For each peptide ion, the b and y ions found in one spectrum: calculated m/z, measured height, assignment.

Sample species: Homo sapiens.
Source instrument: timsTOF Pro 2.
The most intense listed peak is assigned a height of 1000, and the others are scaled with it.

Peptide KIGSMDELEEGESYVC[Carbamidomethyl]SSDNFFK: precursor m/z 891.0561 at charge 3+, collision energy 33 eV
294.181=463 y2
441.250=592 y3
502.711=442 y8^2+
552.245=646 y9^2+
555.293=422 y4
566.763=449 b10^2+
595.274=483 b11^2+
632.307=524 b6
633.777=544 y10^2+
659.795=564 b12^2+
670.320=354 y5
677.293=524 y11^2+
703.311=490 b13^2+
741.814=347 y12^2+
757.352=531 y6
761.350=333 b7
770.325=68 y13^2+
784.843=755 b14^2+
834.377=803 b15^2+
834.846=721 y14^2+
844.384=503 y7
874.434=190 b8
899.367=286 y15^2+
914.392=313 b16^2+
957.908=558 b17^2+
1001.424=544 b18^2+
1003.477=259 b9
1004.414=1000 y8
1103.483=422 y9
1132.519=361 b10
1189.494=701 b21^2+
1189.541=292 b11
1263.028=435 b22^2+
1266.546=177 y10
1318.583=694 b12
1353.578=143 y11
1405.615=88 b13
1568.678=340 b14
1667.747=211 b15

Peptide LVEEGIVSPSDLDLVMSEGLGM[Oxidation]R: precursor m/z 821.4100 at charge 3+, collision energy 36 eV
342.202=391 b3
379.176=836 y3
383.182=509 y7^2+
471.245=327 b4
528.266=409 b5
549.281=1000 y5
641.350=545 b6
678.324=836 y6
726.347=673 y13^2+
740.419=582 b7
765.356=937 y7
818.389=646 y15^2+
827.451=782 b8
861.906=345 y16^2+
896.396=709 y8
911.440=482 y17^2+
995.465=773 y9
996.492=336 y19^2+
1108.549=427 y10
1126.563=418 b11
1239.647=100 b12
1354.674=636 b13

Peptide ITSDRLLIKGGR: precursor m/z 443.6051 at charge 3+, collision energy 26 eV
287.153=46 b5^2+
289.162=51 y3
343.695=60 b6^2+
400.237=51 b7^2+
417.257=95 y4
456.809=86 y8^2+
514.322=57 y9^2+
530.341=71 y5
549.338=33 b10^2+
557.838=127 y10^2+
573.299=27 b5
608.362=1000 y11^2+
643.425=38 y6
686.383=80 b6
756.509=24 y7
799.467=129 b7
912.551=25 b8

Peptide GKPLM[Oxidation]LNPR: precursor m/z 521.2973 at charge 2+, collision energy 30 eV
386.215=1000 y3
396.261=725 b4
499.299=473 y4
646.334=412 y5
656.380=389 b6
759.418=267 y6
770.423=389 b7
856.471=542 y7
984.566=412 y8

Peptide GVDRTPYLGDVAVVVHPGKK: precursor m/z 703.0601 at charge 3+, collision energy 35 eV
272.124=270 b3
429.282=216 y4
517.329=297 y10^2+
537.764=603 b10^2+
566.341=208 y5
587.299=143 b11^2+
622.817=251 b12^2+
665.409=305 y6
764.478=1000 y7
789.389=170 b7
789.954=224 y15^2+
863.546=151 y8
902.473=143 b8
916.986=259 b18^2+
934.583=85 y9
959.495=266 b9
1033.652=189 y10
1074.521=270 b10
1148.679=228 y11
1173.590=139 b11
1205.700=170 y12
1343.695=89 b13

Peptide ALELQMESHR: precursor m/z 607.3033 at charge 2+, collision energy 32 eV
312.178=184 y2
314.171=497 b3
399.210=177 y3
427.255=165 b4
528.253=345 y4
555.314=117 b5
659.293=392 y5
686.354=237 b6
787.352=1000 y6
815.397=199 b7
900.436=329 y7
902.429=152 b8
1029.478=212 y8
1039.488=35 b9
1142.562=130 y9

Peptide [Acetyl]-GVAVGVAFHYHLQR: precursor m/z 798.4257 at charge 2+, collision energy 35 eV
426.235=594 b5
525.303=1000 b6
596.340=594 b7
716.384=858 y5
1000.511=840 y7
1071.548=528 y8
1170.617=217 y9